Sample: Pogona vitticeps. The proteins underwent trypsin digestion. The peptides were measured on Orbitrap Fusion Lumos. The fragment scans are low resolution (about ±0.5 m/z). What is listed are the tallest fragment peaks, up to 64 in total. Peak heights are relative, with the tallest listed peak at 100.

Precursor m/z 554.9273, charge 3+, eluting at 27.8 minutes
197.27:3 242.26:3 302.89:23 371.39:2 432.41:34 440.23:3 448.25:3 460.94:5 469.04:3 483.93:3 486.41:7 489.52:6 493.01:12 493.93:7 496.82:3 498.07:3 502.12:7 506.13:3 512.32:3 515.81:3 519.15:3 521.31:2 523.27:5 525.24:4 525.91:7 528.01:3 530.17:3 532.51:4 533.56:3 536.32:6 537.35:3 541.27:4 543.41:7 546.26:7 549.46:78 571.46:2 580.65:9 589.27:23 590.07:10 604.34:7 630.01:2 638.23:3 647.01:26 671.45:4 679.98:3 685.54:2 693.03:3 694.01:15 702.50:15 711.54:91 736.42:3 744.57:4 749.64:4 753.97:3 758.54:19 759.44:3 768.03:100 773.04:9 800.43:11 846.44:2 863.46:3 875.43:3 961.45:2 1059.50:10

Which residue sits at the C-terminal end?
Arginine (R).

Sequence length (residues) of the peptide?
The peptide has 15 residues.

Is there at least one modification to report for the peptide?
No, none.

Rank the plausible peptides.
KLEDQADSGDGERSR (0.99)

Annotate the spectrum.
242.26 -> b2 | 302.89 -> y5^2+ | 371.39 -> b3 | 432.41 -> y8^2+ | 486.41 -> b4 | 525.24 -> y10^2+ | 580.65 -> y11-H2O^2+ or y11-NH3^2+ | 589.27 -> y11^2+ | 604.34 -> y5 | 647.01 -> y12^2+ | 685.54 -> b6 | 702.50 -> y13-H2O^2+ or y6-NH3 | 711.54 -> y13^2+ | 768.03 -> y14^2+ | 800.43 -> b7 | 863.46 -> y8 | 1059.50 -> b10

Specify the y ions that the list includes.
y5, y8, y10, y11, y12, y13 and y14.

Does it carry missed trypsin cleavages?
Yes; the enzyme missed 2, after K1 and R13.

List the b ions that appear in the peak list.
b2, b3, b4, b6, b7 and b10.